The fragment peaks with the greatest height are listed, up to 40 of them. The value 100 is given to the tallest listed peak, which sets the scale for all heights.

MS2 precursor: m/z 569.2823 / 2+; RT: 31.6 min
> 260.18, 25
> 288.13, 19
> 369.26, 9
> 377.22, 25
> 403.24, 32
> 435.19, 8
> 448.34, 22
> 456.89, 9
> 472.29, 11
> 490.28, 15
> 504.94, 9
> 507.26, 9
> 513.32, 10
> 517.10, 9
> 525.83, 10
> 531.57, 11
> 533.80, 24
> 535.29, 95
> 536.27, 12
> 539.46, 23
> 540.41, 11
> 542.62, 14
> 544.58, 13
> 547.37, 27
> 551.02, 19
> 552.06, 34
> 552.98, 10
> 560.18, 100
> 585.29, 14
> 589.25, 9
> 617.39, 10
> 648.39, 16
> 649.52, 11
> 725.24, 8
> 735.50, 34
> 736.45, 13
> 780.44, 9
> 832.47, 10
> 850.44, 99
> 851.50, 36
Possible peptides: {"C[Propionamide]LDSISATTR": 0.75, "anything else": 0.25}
Assigned peaks:
| m/z | ion |
|---|---|
| 260.18 | a2 |
| 288.13 | b2 |
| 377.22 | y3 |
| 403.24 | b3 |
| 448.34 | y4 |
| 472.29 | b4-18 |
| 490.28 | b4 |
| 535.29 | y5 |
| 536.27 | y5 isotope |
| 560.18 | precursor-18(2+) |
| 585.29 | b5-18 |
| 648.39 | y6 |
| 735.50 | y7 |
| 736.45 | y7 isotope |
| 832.47 | y8-18 |
| 850.44 | y8 |
| 851.50 | y8 isotope |

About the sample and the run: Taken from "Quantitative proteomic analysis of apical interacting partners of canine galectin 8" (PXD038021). Organism of origin: Canis lupus familiaris. The sample: treatment: GST-galectin 8 pull-down; extract: apical biotinylation and two-step affinity purification. The protein sample was treated with trypsin for digestion. The instrument was LTQ Orbitrap Elite, and the fragmentation method was CID. Fragment m/z values are accurate only to about 0.5.